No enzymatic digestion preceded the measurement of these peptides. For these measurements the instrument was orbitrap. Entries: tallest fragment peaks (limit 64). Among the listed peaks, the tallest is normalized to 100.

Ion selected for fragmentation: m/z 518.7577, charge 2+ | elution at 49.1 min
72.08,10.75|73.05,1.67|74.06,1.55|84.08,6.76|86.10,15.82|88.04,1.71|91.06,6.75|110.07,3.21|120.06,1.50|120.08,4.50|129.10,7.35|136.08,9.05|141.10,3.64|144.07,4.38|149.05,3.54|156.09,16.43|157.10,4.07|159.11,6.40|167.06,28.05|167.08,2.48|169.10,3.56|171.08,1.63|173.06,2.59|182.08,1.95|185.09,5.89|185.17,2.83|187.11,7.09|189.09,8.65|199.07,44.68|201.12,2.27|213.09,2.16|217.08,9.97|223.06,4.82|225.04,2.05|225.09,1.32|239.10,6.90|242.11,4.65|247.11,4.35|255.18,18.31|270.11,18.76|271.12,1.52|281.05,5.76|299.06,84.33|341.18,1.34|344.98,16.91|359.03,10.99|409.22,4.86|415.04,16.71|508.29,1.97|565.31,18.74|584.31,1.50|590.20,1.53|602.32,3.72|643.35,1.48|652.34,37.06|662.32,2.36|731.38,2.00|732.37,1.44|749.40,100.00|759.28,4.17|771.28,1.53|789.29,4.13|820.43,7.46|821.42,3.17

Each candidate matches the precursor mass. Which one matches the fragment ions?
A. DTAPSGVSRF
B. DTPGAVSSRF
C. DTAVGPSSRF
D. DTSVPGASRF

A = DTAPSGVSRF.

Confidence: firm, 99%
Peak assignments:
- imm(V), 72.08
- imm(T), 74.06
- a1, 88.04
- imm(F), 120.08
- int(GV-28), 129.10
- int(AP-28), 141.10
- int(GV), 157.10
- int(VS-28), 159.11
- int(AP), 169.10
- int(PS), 185.09
- int(VS), 187.11
- a2, 189.09
- b2-18, 199.07
- b2, 217.08
- int(PSG), 242.11
- b3-18, 270.11
- int(PSGV), 341.18
- y3, 409.22
- y4, 508.29
- y5, 565.31
- int(PSGVSR), 584.31
- y6, 652.34
- y7-18, 731.38
- y7-17, 732.37
- y7, 749.40
- y8, 820.43